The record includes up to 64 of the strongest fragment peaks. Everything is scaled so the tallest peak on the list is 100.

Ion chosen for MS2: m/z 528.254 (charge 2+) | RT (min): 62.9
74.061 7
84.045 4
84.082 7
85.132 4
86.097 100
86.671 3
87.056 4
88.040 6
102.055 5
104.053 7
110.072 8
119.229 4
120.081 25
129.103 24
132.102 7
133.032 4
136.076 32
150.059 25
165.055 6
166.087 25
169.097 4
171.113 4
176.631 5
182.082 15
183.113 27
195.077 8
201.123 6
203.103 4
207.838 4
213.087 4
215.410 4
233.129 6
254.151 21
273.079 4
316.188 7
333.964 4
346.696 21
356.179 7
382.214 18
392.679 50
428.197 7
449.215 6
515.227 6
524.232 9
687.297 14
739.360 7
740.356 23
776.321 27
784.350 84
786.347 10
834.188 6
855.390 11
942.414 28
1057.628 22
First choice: LSAPYMRSM
Reliability: moderate
Also possible: ISAPYMRSM, very weak
Assignments (best match):
150.059 y1 +M
524.232 y4 +MRS
687.297 y5 +Y
784.350 y6 +P
392.679 y6^2+
855.390 y7 +A
428.197 y7^2+
942.414 y8 +S
201.123 b2 +LS
183.113 b2-H2O
254.151 b3-H2O
169.097 int. AP
86.097 L/I immonium
104.053 M immonium
136.076 Y immonium

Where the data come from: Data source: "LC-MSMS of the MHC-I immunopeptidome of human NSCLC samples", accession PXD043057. Sample source (organism): Homo sapiens. The sample: material: lung tumor tissue; clinical group: non-small cell lung carcinoma; extract: MHC class I immunoprecipitation (W6/32), eluted peptides. No protease step here; the peptides were measured undigested. The spectra were recorded on orbitrap.